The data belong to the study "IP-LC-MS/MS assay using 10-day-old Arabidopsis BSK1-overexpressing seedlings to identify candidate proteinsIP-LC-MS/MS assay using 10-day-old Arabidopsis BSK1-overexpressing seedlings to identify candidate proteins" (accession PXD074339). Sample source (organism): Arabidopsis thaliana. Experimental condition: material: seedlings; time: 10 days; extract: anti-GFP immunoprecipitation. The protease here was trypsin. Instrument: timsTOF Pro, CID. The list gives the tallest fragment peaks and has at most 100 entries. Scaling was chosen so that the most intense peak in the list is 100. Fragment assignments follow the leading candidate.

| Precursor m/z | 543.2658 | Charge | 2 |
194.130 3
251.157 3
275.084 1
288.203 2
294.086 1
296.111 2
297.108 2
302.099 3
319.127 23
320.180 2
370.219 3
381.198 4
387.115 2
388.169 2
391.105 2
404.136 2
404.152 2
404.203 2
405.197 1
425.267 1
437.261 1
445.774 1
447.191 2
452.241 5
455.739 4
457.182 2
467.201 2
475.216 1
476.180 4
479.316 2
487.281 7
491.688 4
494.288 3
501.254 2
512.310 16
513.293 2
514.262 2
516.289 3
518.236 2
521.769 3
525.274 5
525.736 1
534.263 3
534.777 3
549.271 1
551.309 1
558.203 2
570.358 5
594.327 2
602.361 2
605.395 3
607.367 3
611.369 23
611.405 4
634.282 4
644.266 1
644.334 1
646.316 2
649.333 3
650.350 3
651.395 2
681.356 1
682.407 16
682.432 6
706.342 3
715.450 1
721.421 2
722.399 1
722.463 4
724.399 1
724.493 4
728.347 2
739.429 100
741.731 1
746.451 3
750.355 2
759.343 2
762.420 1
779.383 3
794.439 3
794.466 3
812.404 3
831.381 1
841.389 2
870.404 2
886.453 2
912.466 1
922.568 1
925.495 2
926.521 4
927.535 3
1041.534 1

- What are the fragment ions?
  739.429,y7
319.127,a2
611.369,y5
682.407,y6
494.288,y4-H2O
370.219,y7++
721.421,y7-H2O
288.203,y2
425.267,y3
722.399,y7-NH3

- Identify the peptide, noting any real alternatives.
  C(cam)WGAVSHIR (confidence 99%)

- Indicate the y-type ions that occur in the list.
  y2, y3, y5, y6 and y7.